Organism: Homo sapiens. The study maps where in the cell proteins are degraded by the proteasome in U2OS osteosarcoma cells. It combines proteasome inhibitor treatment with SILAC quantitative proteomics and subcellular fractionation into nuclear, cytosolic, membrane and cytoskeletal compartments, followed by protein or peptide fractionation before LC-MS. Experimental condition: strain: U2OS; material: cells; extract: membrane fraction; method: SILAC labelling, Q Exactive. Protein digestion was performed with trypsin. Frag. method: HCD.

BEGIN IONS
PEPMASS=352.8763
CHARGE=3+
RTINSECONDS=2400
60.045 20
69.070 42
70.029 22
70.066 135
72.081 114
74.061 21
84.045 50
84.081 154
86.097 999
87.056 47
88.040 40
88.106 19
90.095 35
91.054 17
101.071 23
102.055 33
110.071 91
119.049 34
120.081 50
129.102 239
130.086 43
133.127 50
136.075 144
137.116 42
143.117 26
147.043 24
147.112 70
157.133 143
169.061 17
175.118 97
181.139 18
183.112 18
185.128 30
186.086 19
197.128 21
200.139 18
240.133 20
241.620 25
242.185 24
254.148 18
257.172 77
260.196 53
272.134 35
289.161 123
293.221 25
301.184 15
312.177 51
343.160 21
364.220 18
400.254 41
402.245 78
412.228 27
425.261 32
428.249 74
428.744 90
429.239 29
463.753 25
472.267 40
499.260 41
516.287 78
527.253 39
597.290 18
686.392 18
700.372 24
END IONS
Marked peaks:
- imm. E-H2O, 84.045
- imm. K-NH3, 84.081
- imm. L/I, 86.097
- imm. N, 87.056
- imm. E, 102.055
- y1+, 175.118
- b2+, 242.185
- y2-NH3+, 272.134
- y2+, 289.161
- a4+, 400.254
- y3+, 402.245
- b4+, 428.249
- y8-NH3++, 463.753
- y8++, 472.267
- y4-NH3+, 499.260
- y4+, 516.287
- y6+, 686.392
Candidate peptides:
1) LKEGININR | 0.99
Modified residues: none
Molecular formula: C45H81N15O14
Calculated monoisotopic mass: 1055.6087 Da
Error: -1.6 ppm
Bond coverage: 8 of 8
Stretches of unproven order: none